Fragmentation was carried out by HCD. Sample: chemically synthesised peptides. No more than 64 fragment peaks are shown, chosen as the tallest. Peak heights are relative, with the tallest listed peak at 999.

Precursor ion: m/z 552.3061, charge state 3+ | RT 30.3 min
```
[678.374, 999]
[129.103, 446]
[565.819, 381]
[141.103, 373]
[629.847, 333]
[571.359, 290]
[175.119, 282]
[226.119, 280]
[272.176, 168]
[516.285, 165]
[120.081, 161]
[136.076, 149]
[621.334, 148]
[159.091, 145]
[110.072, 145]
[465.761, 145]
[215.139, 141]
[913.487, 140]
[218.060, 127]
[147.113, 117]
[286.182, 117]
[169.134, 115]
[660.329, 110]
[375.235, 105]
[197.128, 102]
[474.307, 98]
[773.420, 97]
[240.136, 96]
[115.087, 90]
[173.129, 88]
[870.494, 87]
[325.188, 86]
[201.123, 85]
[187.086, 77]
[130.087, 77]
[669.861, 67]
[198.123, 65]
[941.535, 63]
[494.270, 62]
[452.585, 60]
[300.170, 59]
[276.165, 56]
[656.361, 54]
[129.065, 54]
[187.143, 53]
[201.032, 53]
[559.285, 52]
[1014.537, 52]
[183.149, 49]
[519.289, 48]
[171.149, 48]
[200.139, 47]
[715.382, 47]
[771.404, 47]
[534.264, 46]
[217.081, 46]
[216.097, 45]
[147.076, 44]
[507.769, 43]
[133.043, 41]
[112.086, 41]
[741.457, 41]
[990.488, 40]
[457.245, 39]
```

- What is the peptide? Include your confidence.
  IWPQVTPTGRSASVR (near certain)

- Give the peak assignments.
  678.374 (y13(2+)) | 565.819 (y11(2+)) | 629.847 (y12(2+)) | 175.119 (y1) | 226.119 (internal-PQ) | 272.176 (a2) | 516.285 (y10(2+)) | 621.334 (y12-17(2+)) | 159.091 (imm W) | 465.761 (y9(2+)) | 913.487 (y9-17) | 173.129 (internal-VT-28) | 325.188 (internal-PQV) | 201.123 (internal-VT) | 669.861 (y13-17(2+)) | 198.123 (internal-PQ-28) | 452.585 (y13(3+)) | 300.170 (b2) | 1014.537 (y10-17) | 519.289 (y5) | 715.382 (y7-17) | 507.769 (y10-17(2+)) | 112.086 (imm R-17) | 457.245 (y9-17(2+))